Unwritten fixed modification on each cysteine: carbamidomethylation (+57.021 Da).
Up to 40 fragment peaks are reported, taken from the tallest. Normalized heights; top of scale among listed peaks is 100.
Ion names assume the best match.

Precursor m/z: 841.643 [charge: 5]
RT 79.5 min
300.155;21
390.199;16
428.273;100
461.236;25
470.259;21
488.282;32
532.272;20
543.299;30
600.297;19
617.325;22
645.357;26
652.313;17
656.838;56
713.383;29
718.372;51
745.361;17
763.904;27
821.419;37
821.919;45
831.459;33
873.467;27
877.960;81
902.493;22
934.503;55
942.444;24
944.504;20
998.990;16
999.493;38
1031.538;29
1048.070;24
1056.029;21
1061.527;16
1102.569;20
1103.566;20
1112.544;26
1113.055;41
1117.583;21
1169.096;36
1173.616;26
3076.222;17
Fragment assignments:
b3	300.155
y3	428.273
y8++	470.259
y4	543.299
y10++	600.297
y11++	656.838
y12++	713.383
y13++	763.904
y14++	821.419
y14++ isotope	821.919
y15++	877.960
y16++	934.503
b17++	942.444
b18++	998.990
b18++ isotope	999.493
y18++	1048.070
b20++	1112.544
b20++ isotope	1113.055
b21++	1169.096
Shortlist:
#1 LGETYNVGGHNEKQNIEIINIIIDTLLEMLPADDPRR, 0.90
Modifications: none
Formula: C183H299N51O60S
Share of listed intensity explained: 59%
Bonds covered: 15 of 36
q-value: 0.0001
Neutral mass: 4203.179 Da
Stretches of unproven order: L1-E3, T4-E17, E28-M29, L30-D33, P35-R37

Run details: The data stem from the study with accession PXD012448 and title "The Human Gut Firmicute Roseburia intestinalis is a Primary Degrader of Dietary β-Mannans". Biological source: Roseburia intestinalis L1-82. Sample details: strain: L1-82; genome: PRJNA30005; medium: YCFA with 0.5% glucose; time: mid-exponential phase. Proteins were subjected to digestion with trypsin. These are HCD spectra acquired on Q Exactive.